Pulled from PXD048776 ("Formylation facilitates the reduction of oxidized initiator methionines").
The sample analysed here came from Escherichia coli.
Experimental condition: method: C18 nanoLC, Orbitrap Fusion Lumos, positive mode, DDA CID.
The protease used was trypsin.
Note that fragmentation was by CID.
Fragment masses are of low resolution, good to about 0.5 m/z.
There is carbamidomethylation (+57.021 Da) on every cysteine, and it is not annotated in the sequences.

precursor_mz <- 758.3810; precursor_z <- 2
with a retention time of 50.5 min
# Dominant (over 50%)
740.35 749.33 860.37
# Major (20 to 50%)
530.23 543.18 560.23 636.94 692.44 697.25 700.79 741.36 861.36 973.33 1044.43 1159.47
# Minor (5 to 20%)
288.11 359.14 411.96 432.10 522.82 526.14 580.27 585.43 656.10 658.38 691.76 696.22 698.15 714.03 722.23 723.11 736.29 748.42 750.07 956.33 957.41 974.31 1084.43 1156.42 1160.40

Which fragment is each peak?
y4 at 432.10; y5 +Q at 560.23; y6 +H at 697.25; y7 +Y at 860.37; y8 +I at 973.33; y9 +A at 1044.43; y9(2+) at 522.82; y10 +D at 1159.47; y10(2+) at 580.27; y11(2+) +I at 636.94; y12(2+) +Q at 700.79; b5 at 543.18; b6 +I at 656.10; b8 +YH at 956.33; b9 +Q at 1084.43; b5-NH3 at 526.14; p-H2O(2+) at 749.33; y6 13C at 698.15; y7 13C at 861.36; b8 13C at 957.41; y8 13C at 974.31; y10 13C at 1160.40

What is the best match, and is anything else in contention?
DQIDAIYHQTGVR (0.99)